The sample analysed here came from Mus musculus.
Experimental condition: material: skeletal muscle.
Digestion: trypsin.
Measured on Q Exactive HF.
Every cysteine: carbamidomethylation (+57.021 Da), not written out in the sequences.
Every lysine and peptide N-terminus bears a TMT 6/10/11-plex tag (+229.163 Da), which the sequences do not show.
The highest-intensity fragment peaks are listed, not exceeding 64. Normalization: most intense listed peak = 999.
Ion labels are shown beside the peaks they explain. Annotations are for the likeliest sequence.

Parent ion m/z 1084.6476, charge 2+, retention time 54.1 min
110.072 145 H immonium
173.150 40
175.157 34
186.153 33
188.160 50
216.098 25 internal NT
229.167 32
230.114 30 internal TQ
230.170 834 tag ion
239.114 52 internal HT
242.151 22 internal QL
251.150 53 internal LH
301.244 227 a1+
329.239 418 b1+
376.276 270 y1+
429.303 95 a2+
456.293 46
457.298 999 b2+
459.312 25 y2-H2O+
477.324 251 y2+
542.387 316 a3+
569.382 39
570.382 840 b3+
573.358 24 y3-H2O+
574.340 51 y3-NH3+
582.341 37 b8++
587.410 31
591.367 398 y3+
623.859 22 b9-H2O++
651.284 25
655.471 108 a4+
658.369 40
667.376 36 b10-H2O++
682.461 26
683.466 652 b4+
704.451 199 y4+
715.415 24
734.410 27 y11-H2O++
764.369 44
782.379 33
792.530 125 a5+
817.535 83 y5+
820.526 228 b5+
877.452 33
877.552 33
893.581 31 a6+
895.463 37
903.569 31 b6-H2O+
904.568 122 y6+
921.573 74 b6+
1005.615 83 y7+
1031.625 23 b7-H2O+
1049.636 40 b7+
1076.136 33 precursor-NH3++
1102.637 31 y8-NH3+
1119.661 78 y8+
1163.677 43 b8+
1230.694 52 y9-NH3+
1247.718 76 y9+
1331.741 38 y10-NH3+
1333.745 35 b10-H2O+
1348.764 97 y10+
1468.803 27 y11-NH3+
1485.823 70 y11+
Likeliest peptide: VQLLHTQNTSLINTK [high]
Mods: only the fixed ones; Theoretical neutral mass: 2167.2730 Da; Intensity explained: 93%; Backbone bonds with an ion: 14 of 14; Stretches of unproven order: none